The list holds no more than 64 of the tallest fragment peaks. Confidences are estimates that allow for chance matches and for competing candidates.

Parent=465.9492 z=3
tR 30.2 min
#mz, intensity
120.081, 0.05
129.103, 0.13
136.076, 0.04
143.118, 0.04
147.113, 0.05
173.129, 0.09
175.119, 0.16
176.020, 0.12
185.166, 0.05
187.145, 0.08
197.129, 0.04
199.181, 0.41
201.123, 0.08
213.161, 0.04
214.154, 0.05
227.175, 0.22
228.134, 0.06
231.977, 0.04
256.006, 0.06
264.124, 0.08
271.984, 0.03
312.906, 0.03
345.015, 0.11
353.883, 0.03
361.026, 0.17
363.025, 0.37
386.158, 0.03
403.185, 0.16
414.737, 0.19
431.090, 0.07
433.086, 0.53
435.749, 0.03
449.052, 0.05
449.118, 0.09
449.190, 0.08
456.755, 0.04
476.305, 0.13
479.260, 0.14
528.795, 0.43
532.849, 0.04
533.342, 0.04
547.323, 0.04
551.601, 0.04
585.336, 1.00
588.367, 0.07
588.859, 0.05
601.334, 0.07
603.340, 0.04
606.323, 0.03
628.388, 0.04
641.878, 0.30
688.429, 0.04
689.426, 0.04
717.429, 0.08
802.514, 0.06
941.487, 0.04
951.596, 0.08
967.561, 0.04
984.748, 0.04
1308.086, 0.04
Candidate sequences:
  LLIVQ[+0.9840]ARPETVR (confidence 99%)
Mods: deamidation on Q5
Theoretical neutral mass: 1394.8245 Da
Precursor error: +0.9 ppm
Intensity explained: 47%
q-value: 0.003
Identified fragments: 175.119 y1, 601.334 y5, 414.737 y7²⁺, 479.260 y8²⁺, 528.795 y9²⁺, 585.336 y10²⁺, 641.878 y11²⁺, 227.175 b2, 199.181 a2, 173.129 int TV-CO, 185.166 int IV-CO, 201.123 int TV, 213.161 int IV

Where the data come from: Enzyme: trypsin. Run on LTQ Orbitrap Elite, fragmented with HCD.